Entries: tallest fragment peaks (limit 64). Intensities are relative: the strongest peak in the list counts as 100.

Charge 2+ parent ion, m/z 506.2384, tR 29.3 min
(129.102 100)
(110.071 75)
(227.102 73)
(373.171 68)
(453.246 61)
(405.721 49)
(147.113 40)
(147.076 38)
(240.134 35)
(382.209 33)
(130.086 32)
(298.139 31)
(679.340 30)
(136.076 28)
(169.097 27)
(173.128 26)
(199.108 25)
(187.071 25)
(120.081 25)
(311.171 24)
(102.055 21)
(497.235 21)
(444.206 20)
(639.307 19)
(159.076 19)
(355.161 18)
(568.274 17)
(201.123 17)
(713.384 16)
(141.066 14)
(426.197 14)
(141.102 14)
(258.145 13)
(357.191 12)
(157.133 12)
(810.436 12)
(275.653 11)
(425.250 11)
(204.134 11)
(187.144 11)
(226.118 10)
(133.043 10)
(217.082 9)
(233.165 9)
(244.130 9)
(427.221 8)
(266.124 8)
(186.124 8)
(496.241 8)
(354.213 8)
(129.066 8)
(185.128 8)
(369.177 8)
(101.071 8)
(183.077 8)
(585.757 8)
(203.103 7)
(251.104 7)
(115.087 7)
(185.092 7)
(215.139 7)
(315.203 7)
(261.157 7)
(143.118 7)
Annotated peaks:
- 147.076: y2+
- 373.171: y4+
- 444.206: y5+
- 187.071: b2+
- 355.161: b4+
- 426.197: b5+
- 497.235: b6+
- 568.274: b7+
- 639.307: b8+
- 129.066: y2-H2O+
- 159.076: a2+
- 102.055: imm. E
Ranked matches:
- GEPAAAAAPEAG	99%
Formula: C42H66N12O17
Mass error: -4.6 ppm
Backbone bonds with an ion: 7 of 11
Protein's organism: Homo sapiens
Neutral mass: 1010.462 Da

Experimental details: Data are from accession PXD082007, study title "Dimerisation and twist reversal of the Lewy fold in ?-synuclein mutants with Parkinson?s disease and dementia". The sample was obtained from Homo sapiens. Recorded for this sample: material: brain; extract: sarkosyl-insoluble fraction; method: label-free LC-MS/MS, Q Exactive Plus. Digestion of the proteins employed trypsin. Fragmentation type: HCD.